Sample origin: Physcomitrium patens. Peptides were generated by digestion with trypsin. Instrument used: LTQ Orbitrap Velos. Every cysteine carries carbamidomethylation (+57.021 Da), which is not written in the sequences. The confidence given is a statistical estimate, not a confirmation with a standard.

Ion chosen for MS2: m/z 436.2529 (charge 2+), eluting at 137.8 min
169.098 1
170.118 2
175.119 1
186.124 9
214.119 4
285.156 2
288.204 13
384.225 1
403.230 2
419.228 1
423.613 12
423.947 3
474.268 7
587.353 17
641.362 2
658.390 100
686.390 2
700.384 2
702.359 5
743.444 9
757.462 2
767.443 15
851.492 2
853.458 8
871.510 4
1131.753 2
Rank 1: NVALADLR
Estimated confidence: 0.99
Not ruled out: n/a
Mass error: -1.2 ppm | Intensity explained: 70% | Protein's organism: Physcomitrium patens | Observed mass: 870.491 Da
Ion assignments:
m/z 175.119: y_1
m/z 288.204: y_2
m/z 403.230: y_3
m/z 474.268: y_4
m/z 587.353: y_5
m/z 658.390: y_6
m/z 757.462: y_7
m/z 214.119: b_2
m/z 285.156: b_3
m/z 641.362: y_6-NH3
m/z 186.124: a_2